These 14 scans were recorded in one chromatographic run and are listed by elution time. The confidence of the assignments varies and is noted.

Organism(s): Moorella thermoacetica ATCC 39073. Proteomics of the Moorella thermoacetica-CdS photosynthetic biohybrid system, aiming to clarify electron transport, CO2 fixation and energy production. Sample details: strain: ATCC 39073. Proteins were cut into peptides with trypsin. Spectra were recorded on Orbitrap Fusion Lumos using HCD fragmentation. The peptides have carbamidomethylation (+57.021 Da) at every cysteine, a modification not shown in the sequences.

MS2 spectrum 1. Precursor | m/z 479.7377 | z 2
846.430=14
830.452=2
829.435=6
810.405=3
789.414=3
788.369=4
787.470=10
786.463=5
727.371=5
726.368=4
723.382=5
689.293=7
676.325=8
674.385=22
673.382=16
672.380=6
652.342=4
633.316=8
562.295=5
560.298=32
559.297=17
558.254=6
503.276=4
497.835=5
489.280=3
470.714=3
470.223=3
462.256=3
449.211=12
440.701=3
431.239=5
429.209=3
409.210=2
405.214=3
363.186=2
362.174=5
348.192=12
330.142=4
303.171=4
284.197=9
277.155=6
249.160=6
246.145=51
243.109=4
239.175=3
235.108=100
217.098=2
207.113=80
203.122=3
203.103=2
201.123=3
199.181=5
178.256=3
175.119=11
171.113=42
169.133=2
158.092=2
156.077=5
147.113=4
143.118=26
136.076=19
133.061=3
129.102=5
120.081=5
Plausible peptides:
1) AVVMEVSSH (probable)
Formula: C40H67N11O14S
Mass error: +2.0 ppm
Peptide ends: one end was not made by the enzyme
Fragment ions: a2 (143.118), y1 (156.077), b2 (171.113), y2 (243.109), y3 (330.142), y4 (429.209), y5 (558.254), y6 (689.293), y7 (788.369)

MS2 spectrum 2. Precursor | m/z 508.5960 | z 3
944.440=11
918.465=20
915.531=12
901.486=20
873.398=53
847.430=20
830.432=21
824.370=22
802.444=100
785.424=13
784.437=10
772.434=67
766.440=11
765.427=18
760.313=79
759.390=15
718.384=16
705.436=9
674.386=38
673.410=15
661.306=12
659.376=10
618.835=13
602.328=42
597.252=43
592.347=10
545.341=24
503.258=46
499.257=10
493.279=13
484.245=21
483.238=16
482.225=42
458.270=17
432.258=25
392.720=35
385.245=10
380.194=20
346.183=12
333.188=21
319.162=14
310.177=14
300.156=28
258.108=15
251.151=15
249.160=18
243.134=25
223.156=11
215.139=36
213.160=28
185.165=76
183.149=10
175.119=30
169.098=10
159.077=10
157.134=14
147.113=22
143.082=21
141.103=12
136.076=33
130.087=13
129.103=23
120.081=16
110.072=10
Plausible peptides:
1) ASEGLVHAYIHGGGR (probable)
Formula: C66H102N22O20
Mass error: +1.4 ppm
Peptide ends: one end was not made by the enzyme
Fragment ions: imm H (110.072), imm Y (136.076), b2 (159.077), y1 (175.119), y4 (346.183), y7++ (380.194), y5 (483.238), y9++ (484.245), y12++ (618.835), y7 (759.390), y8 (830.432)

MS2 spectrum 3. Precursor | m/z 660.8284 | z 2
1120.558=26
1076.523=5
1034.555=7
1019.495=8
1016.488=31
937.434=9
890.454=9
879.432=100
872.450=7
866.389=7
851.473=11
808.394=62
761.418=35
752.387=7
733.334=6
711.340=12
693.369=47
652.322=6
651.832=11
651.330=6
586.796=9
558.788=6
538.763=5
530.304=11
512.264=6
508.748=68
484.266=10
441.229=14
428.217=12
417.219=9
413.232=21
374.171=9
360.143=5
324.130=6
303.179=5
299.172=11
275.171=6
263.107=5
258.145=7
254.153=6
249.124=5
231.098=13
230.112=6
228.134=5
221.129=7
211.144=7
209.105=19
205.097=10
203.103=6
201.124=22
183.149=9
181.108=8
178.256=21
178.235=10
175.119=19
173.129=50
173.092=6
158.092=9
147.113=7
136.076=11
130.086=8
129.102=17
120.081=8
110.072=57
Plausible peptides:
1) FGVHADYLNAGR selected as M+1 (secure)
Formula: C59H86N18O17
Fragment ions: imm H (110.072), imm F (120.081), imm Y (136.076), y1-NH3 (158.092), y1 (175.119), internal HA-CO (181.108), b2 (205.097), internal HA (209.105), internal LN (228.134), internal LNA (299.172), y3 (303.179), internal HAD (324.130), a4 (413.232), y4 (417.219), b4 (441.229), a5 (484.266), y9++ (508.748), b5 (512.264), y5 (530.304), y11++ (586.796), p-H2O++ (651.330), p-H2O++ M+1 (651.832), y6 (693.369), y7 (808.394), y8 (879.432), y9 (1016.488)

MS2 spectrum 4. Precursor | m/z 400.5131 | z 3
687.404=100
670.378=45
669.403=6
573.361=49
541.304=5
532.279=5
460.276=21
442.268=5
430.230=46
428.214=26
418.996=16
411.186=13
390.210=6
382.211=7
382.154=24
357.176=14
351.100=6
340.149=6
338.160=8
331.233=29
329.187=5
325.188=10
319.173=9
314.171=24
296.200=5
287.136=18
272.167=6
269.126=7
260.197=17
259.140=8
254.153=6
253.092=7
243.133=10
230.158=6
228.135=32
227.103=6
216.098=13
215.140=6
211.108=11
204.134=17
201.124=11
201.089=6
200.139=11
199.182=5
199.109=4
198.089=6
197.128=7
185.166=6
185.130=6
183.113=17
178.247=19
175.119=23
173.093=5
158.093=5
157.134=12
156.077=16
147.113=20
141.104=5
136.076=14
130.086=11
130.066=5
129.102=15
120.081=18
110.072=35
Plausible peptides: no confident match

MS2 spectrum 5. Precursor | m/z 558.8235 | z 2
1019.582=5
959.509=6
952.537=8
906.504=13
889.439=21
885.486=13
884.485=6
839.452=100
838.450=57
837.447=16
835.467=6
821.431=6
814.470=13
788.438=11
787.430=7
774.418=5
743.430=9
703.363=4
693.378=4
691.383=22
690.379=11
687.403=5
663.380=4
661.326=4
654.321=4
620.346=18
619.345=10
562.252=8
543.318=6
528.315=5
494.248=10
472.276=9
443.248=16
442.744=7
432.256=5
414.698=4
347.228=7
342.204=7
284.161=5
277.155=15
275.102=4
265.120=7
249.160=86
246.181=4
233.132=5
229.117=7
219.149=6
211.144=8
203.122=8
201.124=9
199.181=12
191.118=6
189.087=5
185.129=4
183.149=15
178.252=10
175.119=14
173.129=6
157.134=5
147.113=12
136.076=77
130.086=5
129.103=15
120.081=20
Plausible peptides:
1) PLATAAGVAAFK (favoured)
Fragment ions: imm F (120.081), y1-H2O (129.103), y1-NH3 (130.086), y1 (147.113), a2 (183.149), b2 (211.144), y2-NH3 (277.155), y7 (663.380), y9 (835.467), y10 (906.504), y11 (1019.582)

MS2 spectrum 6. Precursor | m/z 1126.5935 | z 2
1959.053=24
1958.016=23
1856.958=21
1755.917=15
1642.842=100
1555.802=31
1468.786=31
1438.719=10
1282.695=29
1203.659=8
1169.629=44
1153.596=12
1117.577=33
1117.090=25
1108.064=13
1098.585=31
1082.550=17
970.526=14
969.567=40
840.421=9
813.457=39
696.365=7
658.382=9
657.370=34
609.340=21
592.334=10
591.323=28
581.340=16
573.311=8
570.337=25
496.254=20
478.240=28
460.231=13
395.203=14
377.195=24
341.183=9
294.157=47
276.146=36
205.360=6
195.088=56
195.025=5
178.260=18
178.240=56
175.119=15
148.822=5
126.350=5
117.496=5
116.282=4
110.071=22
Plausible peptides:
1) HGVTTISSGEIAEGVGVSPAQVR selected as M+1 (secure)
Formula: C95H159N29O34
Fragment ions: imm H (110.071), y1 (175.119), b2 (195.088), b3-H2O (276.146), b3 (294.157), internal GVSP (341.183), b4-H2O (377.195), b4 (395.203), b5-H2O (478.240), b5 (496.254), y5 (570.337), a6 (581.340), b6-H2O (591.323), b6 (609.340), y6 (657.370), b7 (696.365), y8 (813.457), b9 (840.421), y10 (969.567), y20-H2O++ (970.526), b11 (1082.550), y11 (1098.585), p-H2O++ (1117.090), p-NH3++ (1117.577), b12 (1153.596), y12 (1169.629), y13 (1282.695), b15 (1438.719), y15 (1468.786), y16 (1555.802), y17 (1642.842), y18 (1755.917), y19 (1856.958), y20 (1958.016)

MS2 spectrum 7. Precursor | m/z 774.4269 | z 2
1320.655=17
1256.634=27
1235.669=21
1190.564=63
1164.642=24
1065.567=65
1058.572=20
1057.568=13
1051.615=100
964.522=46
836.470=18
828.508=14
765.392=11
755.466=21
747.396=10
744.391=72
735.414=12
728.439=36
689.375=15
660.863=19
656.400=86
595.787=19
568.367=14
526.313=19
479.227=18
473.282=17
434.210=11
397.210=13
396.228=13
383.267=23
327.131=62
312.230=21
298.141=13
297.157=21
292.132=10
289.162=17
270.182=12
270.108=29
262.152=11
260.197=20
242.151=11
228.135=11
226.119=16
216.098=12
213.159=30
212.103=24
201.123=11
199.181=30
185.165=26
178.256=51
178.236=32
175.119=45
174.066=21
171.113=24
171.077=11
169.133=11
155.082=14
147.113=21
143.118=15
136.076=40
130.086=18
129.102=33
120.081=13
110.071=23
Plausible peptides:
1) GLGPGDPAQVPEAVLK (probable)
Formula: C69H114N18O22
Mass error: +2.4 ppm
Peptide ends: one end was not made by the enzyme
Fragment ions: y1-H2O (129.102), y1-NH3 (130.086), a2 (143.118), y1 (147.113), b2 (171.113), internal GPG (212.103), b3 (228.135), y2 (260.197), internal PGD (270.108), internal PAQ (297.157), internal PEA (298.141), internal GPGD (327.131), internal PAQV (396.228), internal VPEA (397.210), b6-H2O (479.227), y10++ (526.313), y6 (656.400), y13++ (660.863), y14++ (689.375), y7 (755.466), y10 (1051.615)

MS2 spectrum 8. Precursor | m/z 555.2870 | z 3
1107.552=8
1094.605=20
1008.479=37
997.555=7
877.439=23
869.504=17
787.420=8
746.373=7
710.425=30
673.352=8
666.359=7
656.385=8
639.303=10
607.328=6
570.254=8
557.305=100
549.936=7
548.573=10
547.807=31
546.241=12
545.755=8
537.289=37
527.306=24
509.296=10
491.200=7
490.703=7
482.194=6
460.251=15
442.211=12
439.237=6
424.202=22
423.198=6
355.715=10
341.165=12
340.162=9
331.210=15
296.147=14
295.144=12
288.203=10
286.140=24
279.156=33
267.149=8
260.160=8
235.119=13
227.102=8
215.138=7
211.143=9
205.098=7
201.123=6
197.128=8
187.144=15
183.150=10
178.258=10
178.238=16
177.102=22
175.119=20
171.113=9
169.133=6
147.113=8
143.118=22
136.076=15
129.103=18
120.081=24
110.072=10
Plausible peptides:
1) GFMPHPPIMVPEVGR (secure)
Formula: C76H118N20O18S2
Mass error: +1.0 ppm
Peptide ends: one end was not made by the enzyme
Fragment ions: imm H (110.072), imm F (120.081), internal VP-CO (169.133), y1 (175.119), a2 (177.102), internal PI-CO (183.150), internal VP (197.128), b2 (205.098), internal PI (211.143), internal PE (227.102), internal PH (235.119), y5++ (279.156), internal EVG (286.140), y3 (331.210), internal PPIM (439.237), y4 (460.251), y10++ (547.807), y5 (557.305), b5 (570.254), y11-H2O++ (607.328), y6 (656.385), internal PHPPIM (673.352), y7 (787.420), b8 (877.439), y9 (997.555), b9 (1008.479), y10 (1094.605), b10 (1107.552)

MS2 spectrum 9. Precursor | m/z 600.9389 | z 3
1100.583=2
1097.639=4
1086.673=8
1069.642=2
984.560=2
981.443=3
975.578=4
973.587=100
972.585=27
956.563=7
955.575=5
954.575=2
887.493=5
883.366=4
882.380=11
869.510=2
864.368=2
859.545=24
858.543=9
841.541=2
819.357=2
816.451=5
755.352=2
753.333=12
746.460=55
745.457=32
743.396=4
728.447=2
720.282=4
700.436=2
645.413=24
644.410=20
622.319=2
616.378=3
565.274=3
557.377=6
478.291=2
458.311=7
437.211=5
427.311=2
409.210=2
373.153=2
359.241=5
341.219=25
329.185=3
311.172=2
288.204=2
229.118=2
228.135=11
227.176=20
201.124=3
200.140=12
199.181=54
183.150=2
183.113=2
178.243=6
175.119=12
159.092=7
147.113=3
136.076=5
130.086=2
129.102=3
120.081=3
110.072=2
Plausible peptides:
1) GM[Oxidation]ETAVDVVEGMQFDR selected as M+1 (probable)
Formula: C74H118N20O28S2
Fragment ions: imm F (120.081), y1 (175.119), y3 (437.211), y4 (565.274), b7 (720.282), y6 (753.333), b8-CH4SO (755.352), b8 (819.357), y7-H2O (864.368), y7 (882.380), y8 (981.443)

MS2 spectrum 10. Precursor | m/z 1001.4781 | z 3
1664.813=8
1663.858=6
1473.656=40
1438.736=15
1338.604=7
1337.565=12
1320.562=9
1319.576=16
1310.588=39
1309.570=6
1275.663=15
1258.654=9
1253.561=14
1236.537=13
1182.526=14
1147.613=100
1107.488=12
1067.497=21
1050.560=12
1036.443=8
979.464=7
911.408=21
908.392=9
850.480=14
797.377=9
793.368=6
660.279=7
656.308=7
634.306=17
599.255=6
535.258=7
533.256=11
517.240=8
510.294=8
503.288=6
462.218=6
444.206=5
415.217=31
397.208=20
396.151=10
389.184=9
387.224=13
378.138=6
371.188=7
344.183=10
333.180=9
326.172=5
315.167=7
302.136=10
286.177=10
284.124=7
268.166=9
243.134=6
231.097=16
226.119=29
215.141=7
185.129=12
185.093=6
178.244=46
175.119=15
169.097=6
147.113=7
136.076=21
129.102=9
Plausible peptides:
1) EEHIFHDAGAETPQYQPAESFLQSIR selected as M+2 (secure)
Formula: C133H194N36O44
Fragment ions: imm Y (136.076), y1 (175.119), a2 (231.097), internal AET-H2O (284.124), internal AET (302.136), b3-H2O (378.138), internal PQY (389.184), b3 (396.151), y4 (503.288), internal PQYQ (517.240), b5 (656.308), b12-H2O++ (660.279), b6 (793.368), y7 (850.480), b7 (908.392), b9 (1036.443), y9 (1050.560), b10 (1107.488), y10 (1147.613), b11 (1236.537), y11-NH3 (1258.654), y11 (1275.663), b12-H2O (1319.576), b12 (1337.565), y12 (1438.736), y14 (1663.858)

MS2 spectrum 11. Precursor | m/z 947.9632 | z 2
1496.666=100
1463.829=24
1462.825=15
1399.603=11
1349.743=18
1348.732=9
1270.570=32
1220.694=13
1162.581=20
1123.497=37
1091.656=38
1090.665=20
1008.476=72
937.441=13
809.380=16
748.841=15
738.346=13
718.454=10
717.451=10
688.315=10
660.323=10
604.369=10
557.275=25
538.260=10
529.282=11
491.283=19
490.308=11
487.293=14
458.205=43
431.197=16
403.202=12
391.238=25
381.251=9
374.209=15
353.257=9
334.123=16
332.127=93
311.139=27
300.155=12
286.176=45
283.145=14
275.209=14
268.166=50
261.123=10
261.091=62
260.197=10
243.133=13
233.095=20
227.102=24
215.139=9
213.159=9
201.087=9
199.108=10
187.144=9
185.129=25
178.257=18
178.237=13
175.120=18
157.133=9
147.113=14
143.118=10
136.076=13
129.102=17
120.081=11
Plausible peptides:
1) LATLPEFN[Deamidated]AQAAEEAYR (secure)
Formula: C84H127N21O29
Mass error: +0.5 ppm
Fragment ions: imm F (120.081), imm Y (136.076), a2 (157.133), y1 (175.120), b2 (185.129), b3-H2O (268.166), b3 (286.176), b4-H2O (381.251), y4 (538.260), y6 (738.346), y13++ (748.841), y7 (809.380), y8 (937.441), y9 (1008.476), y10 (1123.497), y11 (1270.570), y12 (1399.603), y13 (1496.666)

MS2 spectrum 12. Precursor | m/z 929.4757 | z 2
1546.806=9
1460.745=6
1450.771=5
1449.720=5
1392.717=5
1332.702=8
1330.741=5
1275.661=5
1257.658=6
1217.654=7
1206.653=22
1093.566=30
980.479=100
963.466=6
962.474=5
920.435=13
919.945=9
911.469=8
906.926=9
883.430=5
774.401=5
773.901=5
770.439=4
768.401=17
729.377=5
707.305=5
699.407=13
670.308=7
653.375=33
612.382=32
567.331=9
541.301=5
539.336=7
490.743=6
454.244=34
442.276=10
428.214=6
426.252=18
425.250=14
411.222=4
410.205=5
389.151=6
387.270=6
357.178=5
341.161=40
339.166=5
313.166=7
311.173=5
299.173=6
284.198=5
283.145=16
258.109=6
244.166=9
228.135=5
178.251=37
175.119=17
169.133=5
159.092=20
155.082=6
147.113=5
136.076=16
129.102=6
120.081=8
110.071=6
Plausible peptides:
1) FYPGWLLPDDHELVR selected as M+1 (secure)
Formula: C89H125N21O23
Fragment ions: imm H (110.071), imm F (120.081), imm Y (136.076), internal PG (155.082), imm W (159.092), y1 (175.119), a2 (283.145), internal PGW (341.161), y3 (387.270), internal PGWL (454.244), y8++ (490.743), internal PGWLL (567.331), y5 (653.375), internal PDDHEL (707.305), y6 (768.401), y13++ (773.901), y13++ M+1 (774.401), y7 (883.430), y8-H2O (962.474), y8-NH3 (963.466), y8 (980.479), y9 (1093.566), y10 (1206.653), y11 (1392.717), y13 (1546.806)

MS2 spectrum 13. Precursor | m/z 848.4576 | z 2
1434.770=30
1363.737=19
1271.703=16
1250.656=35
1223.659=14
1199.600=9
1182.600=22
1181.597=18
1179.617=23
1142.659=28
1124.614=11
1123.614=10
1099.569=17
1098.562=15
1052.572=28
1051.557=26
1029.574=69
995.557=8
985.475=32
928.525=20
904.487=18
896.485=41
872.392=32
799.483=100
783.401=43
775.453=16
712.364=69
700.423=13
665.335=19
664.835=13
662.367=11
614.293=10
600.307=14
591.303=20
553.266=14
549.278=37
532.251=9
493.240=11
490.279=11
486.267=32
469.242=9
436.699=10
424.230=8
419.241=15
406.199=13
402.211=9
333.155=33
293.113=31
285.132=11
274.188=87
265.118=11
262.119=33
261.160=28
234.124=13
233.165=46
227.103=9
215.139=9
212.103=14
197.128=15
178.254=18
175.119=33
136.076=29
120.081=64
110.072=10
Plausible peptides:
1) FIYEITEPVLAPFR selected as M+1 (probable)
Formula: C83H123N17O21
Fragment ions: imm F (120.081), imm Y (136.076), y1 (175.119), a2 (233.165), b2 (261.160), y3-NH3 (402.211), internal IYE (406.199), y3 (419.241), y4 (490.279), b4 (553.266), y7 (799.483), y8 (928.525), y9 (1029.574), y10 (1142.659), y11 (1271.703), y12 (1434.770)

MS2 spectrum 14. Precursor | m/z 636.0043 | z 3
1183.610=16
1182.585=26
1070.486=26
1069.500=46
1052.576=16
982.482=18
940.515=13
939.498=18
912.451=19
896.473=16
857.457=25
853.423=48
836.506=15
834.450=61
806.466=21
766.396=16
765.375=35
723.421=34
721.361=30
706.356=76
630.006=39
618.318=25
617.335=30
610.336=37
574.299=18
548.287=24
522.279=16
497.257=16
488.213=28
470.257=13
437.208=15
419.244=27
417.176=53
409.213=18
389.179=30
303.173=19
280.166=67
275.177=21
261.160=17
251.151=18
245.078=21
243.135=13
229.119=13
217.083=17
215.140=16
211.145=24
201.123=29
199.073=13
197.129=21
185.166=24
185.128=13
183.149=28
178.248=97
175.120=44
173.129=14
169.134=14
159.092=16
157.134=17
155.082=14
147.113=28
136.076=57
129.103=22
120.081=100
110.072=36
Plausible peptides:
1) LPYVHLLSEFASELMR selected as M+1 (secure)
Formula: C88H137N21O24S
Fragment ions: imm H (110.072), imm F (120.081), imm Y (136.076), internal LS-CO (173.129), y1 (175.120), a2 (183.149), internal SE-H2O (199.073), internal LS (201.123), b2 (211.145), internal EL-CO (215.140), internal SE (217.083), internal EL (243.135), internal HL (251.151), y3 (419.244), y4 (548.287), b5 (610.336), y6 (706.356), b6 (723.421), y13++ (766.396), b7 (836.506), y7 (853.423), b9 (1052.576), y9 (1069.500), y10 (1182.585)